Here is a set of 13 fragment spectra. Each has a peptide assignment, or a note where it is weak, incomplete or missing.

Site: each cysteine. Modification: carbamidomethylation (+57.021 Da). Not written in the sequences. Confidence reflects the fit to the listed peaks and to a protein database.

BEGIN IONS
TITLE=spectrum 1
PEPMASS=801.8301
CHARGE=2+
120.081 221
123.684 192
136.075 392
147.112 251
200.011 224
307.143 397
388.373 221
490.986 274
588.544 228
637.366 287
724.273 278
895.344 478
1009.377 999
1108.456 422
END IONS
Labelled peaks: 147.112 -> y_1, 307.143 -> y_2, 724.273 -> y_5, 895.344 -> y_7, 1009.377 -> y_8, 1108.456 -> y_9, 136.075 -> imm(Y)
Top candidate: YTTEVNGNCEQCK
Confidence: very strong, 99%
Next best: none
Modifications: only the fixed ones; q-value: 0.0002

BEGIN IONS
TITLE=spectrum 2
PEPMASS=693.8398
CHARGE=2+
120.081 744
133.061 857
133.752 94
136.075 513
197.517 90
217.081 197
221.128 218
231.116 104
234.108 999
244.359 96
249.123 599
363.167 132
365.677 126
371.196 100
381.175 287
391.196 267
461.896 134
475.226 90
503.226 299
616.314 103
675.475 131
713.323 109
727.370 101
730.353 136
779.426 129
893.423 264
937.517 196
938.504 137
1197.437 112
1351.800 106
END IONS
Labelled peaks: 133.061 -> y_1, 234.108 -> y_2, 381.175 -> y_3, 503.226 -> b_5, 616.314 -> b_6, 730.353 -> b_7, 893.423 -> b_8, 217.081 -> y_2-17, 363.167 -> y_3-18, 713.323 -> b_7-17, 221.128 -> internal FT-28, 249.123 -> internal FT, 391.196 -> internal INY, 120.081 -> imm(F), 136.075 -> imm(Y)
Top candidate: M[+15.9949]GANIINYIFTN
Confidence: very strong, 99%
Next best: none
Modifications: oxidation on M1; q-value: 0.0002

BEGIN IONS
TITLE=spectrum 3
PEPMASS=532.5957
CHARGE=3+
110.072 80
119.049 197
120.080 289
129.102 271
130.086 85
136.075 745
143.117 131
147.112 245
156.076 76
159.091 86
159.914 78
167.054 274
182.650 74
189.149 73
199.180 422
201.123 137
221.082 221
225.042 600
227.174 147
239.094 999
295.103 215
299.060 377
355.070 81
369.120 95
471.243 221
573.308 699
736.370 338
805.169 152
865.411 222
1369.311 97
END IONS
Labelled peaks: 573.308 -> y_5, 736.370 -> y_6, 865.411 -> y_7, 227.174 -> b_2, 471.243 -> b_4, 199.180 -> a_2, 136.075 -> imm(Y)
Top candidate: IIEDIM[+15.9949]EYGNVQR
Confidence: strong, 90%
Next best: none
Modifications: oxidation on M6; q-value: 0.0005

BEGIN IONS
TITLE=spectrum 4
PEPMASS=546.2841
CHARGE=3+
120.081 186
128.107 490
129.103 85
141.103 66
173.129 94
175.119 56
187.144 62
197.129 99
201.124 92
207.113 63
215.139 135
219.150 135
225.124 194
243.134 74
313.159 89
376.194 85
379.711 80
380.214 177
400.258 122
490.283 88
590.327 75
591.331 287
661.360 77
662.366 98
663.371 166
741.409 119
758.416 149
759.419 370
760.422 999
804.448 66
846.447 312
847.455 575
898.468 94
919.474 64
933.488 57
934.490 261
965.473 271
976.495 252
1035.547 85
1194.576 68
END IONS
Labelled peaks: 400.258 -> y_4, 661.360 -> y_12(2+), 201.124 -> b_2, 129.103 -> y_1-18, 173.129 -> a_2, 120.081 -> imm(F)
Top candidate: ISDFCNSATIKPVGK
Confidence: weak, 60%
Next best: something unlisted (weak, 40%)

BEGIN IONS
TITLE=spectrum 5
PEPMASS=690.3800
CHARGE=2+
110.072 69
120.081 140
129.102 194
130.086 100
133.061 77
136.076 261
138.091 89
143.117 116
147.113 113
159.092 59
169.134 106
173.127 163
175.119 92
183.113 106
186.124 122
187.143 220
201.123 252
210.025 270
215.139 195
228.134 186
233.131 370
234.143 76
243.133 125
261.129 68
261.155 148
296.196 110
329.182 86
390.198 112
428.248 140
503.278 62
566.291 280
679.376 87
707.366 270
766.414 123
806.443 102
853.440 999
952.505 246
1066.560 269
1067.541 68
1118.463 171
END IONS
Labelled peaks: 147.113 -> y_1, 234.143 -> y_2, 566.291 -> y_5, 679.376 -> y_6, 766.414 -> y_7, 853.440 -> y_8, 952.505 -> y_9, 1066.560 -> y_10, 201.123 -> b_2, 428.248 -> b_4, 129.102 -> y_1-18, 130.086 -> y_1-17, 183.113 -> b_2-18, 296.196 -> b_3-18, 173.127 -> a_2, 187.143 -> internal TL-28, 215.139 -> internal TL, 228.134 -> internal LN, 329.182 -> internal TLN, 120.081 -> imm(F)
Top candidate: VTLNVSSIGFQSK
Confidence: very strong, 99%
Next best: none
Modifications: none; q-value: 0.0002

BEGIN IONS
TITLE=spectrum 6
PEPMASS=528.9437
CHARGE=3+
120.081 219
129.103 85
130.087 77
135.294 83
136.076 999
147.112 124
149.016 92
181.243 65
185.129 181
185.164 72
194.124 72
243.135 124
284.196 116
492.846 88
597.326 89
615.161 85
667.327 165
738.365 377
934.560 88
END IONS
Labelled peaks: 147.112 -> y_1, 667.327 -> y_5, 738.365 -> y_6, 185.129 -> b_2, 284.196 -> b_3, 129.103 -> y_1-18, 130.087 -> y_1-17, 243.135 -> internal LE, 136.076 -> imm(Y)
Top candidate: IAVLETGYADYLEK
Confidence: strong, 90%
Next best: none
Modifications: none; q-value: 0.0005

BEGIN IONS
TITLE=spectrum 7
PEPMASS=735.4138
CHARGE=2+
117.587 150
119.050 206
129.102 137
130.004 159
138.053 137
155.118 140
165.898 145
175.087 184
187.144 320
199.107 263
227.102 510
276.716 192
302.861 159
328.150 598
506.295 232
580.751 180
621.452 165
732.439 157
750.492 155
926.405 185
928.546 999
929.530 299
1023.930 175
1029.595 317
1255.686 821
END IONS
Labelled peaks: 732.439 -> y_7, 928.546 -> y_9, 1029.595 -> y_10, 1255.686 -> y_12, 129.102 -> y_1-18, 506.295 -> y_10-18(2+), 187.144 -> a_2, 199.107 -> internal TP, 227.102 -> internal PE, 328.150 -> internal TPE
Top candidate: ITPETPVQIASVSK
Confidence: strong, 90%
Next best: none
Modifications: none; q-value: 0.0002

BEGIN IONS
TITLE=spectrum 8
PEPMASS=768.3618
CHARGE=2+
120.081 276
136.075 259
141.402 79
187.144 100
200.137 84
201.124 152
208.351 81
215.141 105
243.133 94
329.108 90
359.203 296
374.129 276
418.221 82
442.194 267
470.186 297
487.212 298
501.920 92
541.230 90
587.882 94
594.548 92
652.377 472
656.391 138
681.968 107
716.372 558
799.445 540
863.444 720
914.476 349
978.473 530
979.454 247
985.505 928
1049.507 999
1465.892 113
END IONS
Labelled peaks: 359.203 -> y_3, 716.372 -> y_6, 863.444 -> y_7, 978.473 -> y_8, 1049.507 -> y_9, 374.129 -> b_4, 487.212 -> b_5, 652.377 -> y_6-64, 799.445 -> y_7-64, 914.476 -> y_8-64, 985.505 -> y_9-64, 470.186 -> b_5-17, 541.230 -> b_6-17, 120.081 -> imm(F)
Top candidate: GSDNIADFPIM[+15.9949]PSR
Confidence: strong, 90%
Next best: none
Modifications: oxidation on M11; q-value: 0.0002

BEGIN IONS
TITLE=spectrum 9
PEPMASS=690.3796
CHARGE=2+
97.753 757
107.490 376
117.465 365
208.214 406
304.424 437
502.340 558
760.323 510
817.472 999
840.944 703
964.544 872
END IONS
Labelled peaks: 502.340 -> y_4, 817.472 -> y_7, 964.544 -> y_8
Top candidate: ISTNFSDITILR
Confidence: strong, 90%
Next best: none
Modifications: none; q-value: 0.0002

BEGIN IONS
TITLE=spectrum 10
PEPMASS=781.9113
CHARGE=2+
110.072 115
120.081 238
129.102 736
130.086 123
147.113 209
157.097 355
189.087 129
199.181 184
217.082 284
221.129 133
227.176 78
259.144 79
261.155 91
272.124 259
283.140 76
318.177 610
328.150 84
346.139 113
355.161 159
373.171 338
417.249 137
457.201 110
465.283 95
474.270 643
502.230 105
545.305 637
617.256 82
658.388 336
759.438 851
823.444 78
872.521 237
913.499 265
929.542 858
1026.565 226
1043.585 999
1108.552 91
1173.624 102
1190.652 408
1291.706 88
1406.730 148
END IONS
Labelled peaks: 147.113 -> y_1, 261.155 -> y_2, 318.177 -> y_3, 417.249 -> y_4, 474.270 -> y_5, 545.305 -> y_6, 658.388 -> y_7, 759.438 -> y_8, 872.521 -> y_9, 929.542 -> y_10, 1043.585 -> y_11, 1190.652 -> y_12, 1291.706 -> y_13, 1406.730 -> y_14, 157.097 -> b_2, 272.124 -> b_3, 373.171 -> b_4, 130.086 -> y_1-17, 1026.565 -> y_11-17, 1173.624 -> y_12-17, 355.161 -> b_4-18, 502.230 -> b_5-18, 617.256 -> b_6-17, 129.102 -> a_2, 189.087 -> internal DT-28, 217.082 -> internal DT, 120.081 -> imm(F)
Top candidate: GVDTFNGLTLAGVGNK
Confidence: very strong, 99%
Next best: none
Modifications: none; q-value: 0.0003

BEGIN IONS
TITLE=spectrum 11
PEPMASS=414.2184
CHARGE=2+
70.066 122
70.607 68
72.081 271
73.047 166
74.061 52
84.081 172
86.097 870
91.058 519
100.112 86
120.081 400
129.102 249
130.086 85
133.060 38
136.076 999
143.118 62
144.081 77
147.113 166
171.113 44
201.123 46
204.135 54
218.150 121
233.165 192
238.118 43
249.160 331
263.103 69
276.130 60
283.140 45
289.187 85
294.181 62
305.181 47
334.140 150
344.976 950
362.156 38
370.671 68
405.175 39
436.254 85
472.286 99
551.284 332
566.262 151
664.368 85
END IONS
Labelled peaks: 147.113 -> y_1, 218.150 -> y_2, 289.187 -> y_3, 436.254 -> y_4, 551.284 -> y_5, 664.368 -> y_6, 129.102 -> y_1-18, 130.086 -> y_1-17, 201.123 -> y_2-17, 249.160 -> a_2, 263.103 -> internal DF, 334.140 -> internal DFA, 405.175 -> internal DFAA, 84.081 -> imm(K-17), 86.097 -> imm(L/I), 120.081 -> imm(F), 136.076 -> imm(Y)
Top candidate: YIDFAAK
Confidence: very strong, 99%
Next best: none
Modifications: none; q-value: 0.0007

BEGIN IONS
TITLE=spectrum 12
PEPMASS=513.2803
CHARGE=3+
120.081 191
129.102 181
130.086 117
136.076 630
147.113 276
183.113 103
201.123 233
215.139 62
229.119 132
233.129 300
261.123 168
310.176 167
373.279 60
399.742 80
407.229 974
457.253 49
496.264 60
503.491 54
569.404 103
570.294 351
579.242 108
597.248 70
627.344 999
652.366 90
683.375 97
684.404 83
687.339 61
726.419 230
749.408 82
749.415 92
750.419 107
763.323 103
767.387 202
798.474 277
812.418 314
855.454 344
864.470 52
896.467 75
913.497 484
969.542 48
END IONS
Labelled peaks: 147.113 -> y_1, 310.176 -> y_2, 407.229 -> y_3, 570.294 -> y_4, 683.375 -> y_5, 812.418 -> y_6, 627.344 -> b_5, 726.419 -> b_6, 855.454 -> b_7, 129.102 -> y_1-18, 130.086 -> y_1-17, 201.123 -> internal LD-28, 229.119 -> internal LD, 233.129 -> internal YP-28, 261.123 -> internal YP, 136.076 -> imm(Y)
Top candidate: ERLDLVELYPYK
Confidence: very strong, 99%
Next best: none
Modifications: none; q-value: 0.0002

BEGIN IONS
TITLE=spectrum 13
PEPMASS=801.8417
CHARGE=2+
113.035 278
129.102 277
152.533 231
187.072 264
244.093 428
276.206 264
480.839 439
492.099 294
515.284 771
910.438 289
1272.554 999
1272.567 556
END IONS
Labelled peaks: 1272.554 -> y_11, 187.072 -> b_2, 244.093 -> b_3, 129.102 -> y_1-18, 910.438 -> y_8-64
Top candidate: ADGSPSNM[+15.9949]ALM[+15.9949]DFSK
Confidence: weak, 60%
Next best: something unlisted (weak, 40%)

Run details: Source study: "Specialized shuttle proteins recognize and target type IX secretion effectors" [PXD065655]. Sample organism: Flavobacterium johnsoniae. Digested with trypsin. For these measurements the instrument was Q Exactive Plus. The software merged each recognised isotope cluster into one peak at charge 1.